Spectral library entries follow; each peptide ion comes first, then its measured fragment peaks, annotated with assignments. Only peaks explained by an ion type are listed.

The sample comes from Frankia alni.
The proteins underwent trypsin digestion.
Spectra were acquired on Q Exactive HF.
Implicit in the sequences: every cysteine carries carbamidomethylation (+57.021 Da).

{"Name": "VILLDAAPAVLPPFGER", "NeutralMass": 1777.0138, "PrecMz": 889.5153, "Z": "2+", "mz": [169.10, 175.12, 185.16, 199.18, 213.16, 227.18, 229.12, 258.11, 268.17, 284.20, 300.16, 326.24, 340.26, 342.20, 361.19, 371.19, 381.25, 413.24, 439.33, 455.28, 484.27, 528.25, 536.35, 554.35, 605.30, 607.38, 625.39, 685.33, 696.43, 702.36, 815.44, 914.51, 985.55, 1065.57, 1082.60, 1153.64, 1224.68, 1339.70, 1452.79], "intensity": [2, 5, 10, 5, 22, 7, 1, 4, 4, 2, 3, 15, 2, 7, 1, 5, 2, 4, 1, 2, 7, 2, 1, 2, 1, 1, 4, 5, 4, 35, 12, 4, 3, 2, 100, 16, 9, 13, 5], "assignment": ["internal-AP", "y1", "a2", "internal-IL-CO", "b2", "internal-IL", "internal-LD", "internal-DAA", "internal-PAV", "internal-AVL", "internal-LDA", "b3", "internal-ILL", "internal-LLD", "y3", "internal-LDAA", "internal-PAVL", "internal-LLDA", "b4", "internal-ILLD", "y9-H2O++", "internal-PPFGE", "b5-H2O", "b5", "y5", "b6-H2O", "b6", "y6-NH3", "b7", "y6", "y7", "y8", "y9", "y10-NH3", "y10", "y11", "y12", "y13", "y14"]}
Assignment confidence: confident

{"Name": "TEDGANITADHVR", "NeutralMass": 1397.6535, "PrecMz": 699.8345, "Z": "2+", "mz": [173.06, 175.12, 203.10, 213.09, 231.10, 243.11, 244.09, 245.08, 274.19, 328.11, 346.12, 349.68, 356.19, 358.14, 385.13, 403.14, 411.25, 446.19, 456.17, 474.18, 498.76, 518.76, 526.27, 570.21, 571.20, 575.78, 576.28, 584.79, 588.22, 597.31, 649.31, 680.35, 681.34, 684.28, 690.83, 691.33, 793.43, 811.44, 908.45, 925.49, 996.52, 1053.54, 1150.55, 1151.55, 1168.57], "intensity": [10, 32, 86, 5, 67, 5, 18, 5, 16, 13, 23, 4, 3, 17, 7, 11, 77, 5, 20, 10, 4, 8, 26, 14, 18, 3, 14, 21, 14, 49, 3, 9, 5, 4, 5, 15, 7, 66, 13, 100, 21, 42, 3, 9, 74], "assignment": ["internal-DG", "y1", "a2", "b2-H2O", "b2", "internal-GAN", "internal-DGA", "internal-ED", "y2", "b3-H2O", "b3", "y6++", "internal-GANI", "internal-DGAN", "b4-H2O", "b4", "y3", "a5", "b5-H2O", "b5", "y9++", "y10-NH3++", "y4", "b6-H2O", "b6-NH3", "y11-H2O++", "y11-NH3++", "y11++", "b6", "y5", "y12++", "y6-H2O", "y6-NH3", "b7-NH3", "parent-H2O++", "parent-NH3++", "y7-H2O", "y7", "y8-NH3", "y8", "y9", "y10", "y11-H2O", "y11-NH3", "y11"]}
Assignment confidence: confident

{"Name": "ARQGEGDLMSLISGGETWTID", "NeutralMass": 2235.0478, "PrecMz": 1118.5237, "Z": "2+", "mz": [159.09, 229.12, 247.13, 331.12, 534.25, 542.26, 599.29, 714.31, 930.44, 936.44, 958.45, 1027.47, 1045.48, 1109.52, 1130.56, 1158.55, 1243.64, 1271.64, 1358.66, 1415.69, 1472.72, 1601.74, 1702.82], "intensity": [27, 8, 6, 7, 9, 6, 6, 27, 6, 8, 39, 8, 11, 8, 10, 49, 31, 100, 29, 12, 8, 27, 33], "assignment": ["W immonium", "y2-H2O", "y2", "internal-SGGE", "y4", "b5", "b6", "b7", "a9", "b18-NH3++", "b9", "b10-H2O", "b10", "parent-H2O++", "a11", "b11", "a12", "b12", "b13", "b14", "b15", "b16", "b17"]}
Assignment confidence: fairly confident

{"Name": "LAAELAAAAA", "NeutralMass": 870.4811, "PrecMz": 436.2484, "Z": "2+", "mz": [86.10, 90.06, 102.05, 143.08, 157.13, 161.09, 185.13, 214.12, 256.16, 314.17, 327.20, 385.21, 569.33, 640.36], "intensity": [100, 19, 4, 10, 17, 38, 19, 4, 5, 4, 4, 5, 16, 15], "assignment": ["L/I immonium", "y1", "E immonium", "y2-H2O", "a2", "y2", "b2", "y3-H2O", "b3", "internal-AEL", "internal-LAAA", "b4", "b6", "b7"]}
Assignment confidence: confident